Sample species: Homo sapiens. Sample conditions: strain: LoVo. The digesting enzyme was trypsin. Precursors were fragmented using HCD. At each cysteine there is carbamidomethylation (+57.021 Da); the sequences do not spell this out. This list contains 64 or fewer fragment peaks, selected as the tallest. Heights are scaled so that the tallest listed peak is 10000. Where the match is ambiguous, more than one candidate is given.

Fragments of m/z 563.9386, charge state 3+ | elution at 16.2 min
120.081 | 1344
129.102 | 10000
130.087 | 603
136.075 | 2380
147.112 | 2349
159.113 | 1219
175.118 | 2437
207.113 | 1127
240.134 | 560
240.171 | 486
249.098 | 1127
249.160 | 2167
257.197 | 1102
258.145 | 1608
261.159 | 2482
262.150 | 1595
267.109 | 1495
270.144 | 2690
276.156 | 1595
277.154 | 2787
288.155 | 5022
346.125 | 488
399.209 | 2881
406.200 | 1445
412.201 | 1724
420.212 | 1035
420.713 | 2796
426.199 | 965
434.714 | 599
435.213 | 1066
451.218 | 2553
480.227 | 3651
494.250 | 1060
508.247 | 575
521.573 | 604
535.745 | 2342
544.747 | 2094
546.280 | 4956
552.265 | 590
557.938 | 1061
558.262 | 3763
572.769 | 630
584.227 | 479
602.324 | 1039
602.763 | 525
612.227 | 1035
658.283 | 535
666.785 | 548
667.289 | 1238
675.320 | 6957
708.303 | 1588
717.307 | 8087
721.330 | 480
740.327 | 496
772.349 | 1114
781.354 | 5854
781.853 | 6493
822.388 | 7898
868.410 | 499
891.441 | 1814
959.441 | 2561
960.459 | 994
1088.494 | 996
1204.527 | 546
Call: KKTEDEHFEFHSR
Assignment confidence: 0.99
Error: +1.9 ppm | Backbone bonds with an ion: 11 of 12 | From protein: Targeting protein for Xklp2 (TPX2, Q9ULW0) | Residues: 448-460 | Order not shown by the fragments: E4-D5
Assignments:
y1: 175.12
y2: 262.15
y3: 399.21
y4: 546.28
y5: 675.32
y6: 822.39
y7: 959.44
y7^2: 480.23
y8: 1088.49
y8^2: 544.75
y10^2: 666.79
y11^2: 717.31
y12^2: 781.35
b2: 257.20
b2^2: 129.10
b5: 602.32
b7: 868.41
b7^2: 434.71
b8^2: 508.25
b9^2: 572.77
y5-NH3: 658.28
y8-H2O^2: 535.75
y11-H2O^2: 708.30
y12-H2O^2: 772.35
b2-NH3: 240.17
b7-NH3^2: 426.20
p-H2O^3: 557.94
p-NH3^3: 558.26
int EH-H2O: 249.10
int EH: 267.11
int TED: 346.13
F immonium: 120.08
y12^2 iso1: 781.85